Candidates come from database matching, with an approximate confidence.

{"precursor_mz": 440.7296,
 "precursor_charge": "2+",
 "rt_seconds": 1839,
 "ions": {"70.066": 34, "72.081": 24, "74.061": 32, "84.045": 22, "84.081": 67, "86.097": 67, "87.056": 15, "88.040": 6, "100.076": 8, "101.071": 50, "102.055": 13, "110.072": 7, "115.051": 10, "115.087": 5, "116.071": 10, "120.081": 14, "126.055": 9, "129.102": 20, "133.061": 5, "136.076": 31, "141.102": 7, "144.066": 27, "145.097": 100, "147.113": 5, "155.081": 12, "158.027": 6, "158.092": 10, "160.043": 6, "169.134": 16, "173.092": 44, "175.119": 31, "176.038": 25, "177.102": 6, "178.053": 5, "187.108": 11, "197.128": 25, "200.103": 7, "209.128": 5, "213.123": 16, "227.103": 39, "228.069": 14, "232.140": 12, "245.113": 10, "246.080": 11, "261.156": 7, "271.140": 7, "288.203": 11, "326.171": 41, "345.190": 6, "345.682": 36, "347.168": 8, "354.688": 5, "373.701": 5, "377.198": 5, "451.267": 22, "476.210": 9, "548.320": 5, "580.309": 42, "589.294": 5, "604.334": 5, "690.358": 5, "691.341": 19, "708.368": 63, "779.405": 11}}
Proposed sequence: TAQELYR
Match confidence: tentative, 55%
Alternatives: TAQEYLR (speculative, 30%); none of these (speculative, 15%)
Assigned peaks for the first candidate: y1 = 175.119, y3 = 451.267, y4 = 580.309, y5 = 708.368, y5^2 = 354.688, y6 = 779.405, b2 = 173.092, y1-17 = 158.092, y5-18 = 690.358, y5-17 = 691.341, y5-18^2 = 345.682, b2-18 = 155.081, a1 = 74.061, a2 = 145.097, internal AQ = 200.103, E-18 immonium = 84.045, L/I immonium = 86.097, Q immonium = 101.071, E immonium = 102.055, Y immonium = 136.076

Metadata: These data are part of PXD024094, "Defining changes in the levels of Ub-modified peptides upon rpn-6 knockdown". The specimen is from Caenorhabditis elegans. Worms lysed in urea, trypsin digested, diGly (K-ε-GG) antibody enrichment of Ub-peptides, C18 StageTip cleanup, label-free LC-MS/MS on Q Exactive Plus. Conditions of this sample: material: whole worms; genotype: wild type; time: day 5 of adulthood; extract: diGly (K-ε-GG) peptide enrichment; treatment: rpn-6 RNAi. Proteolytic enzyme: trypsin. Ions fragmented via HCD.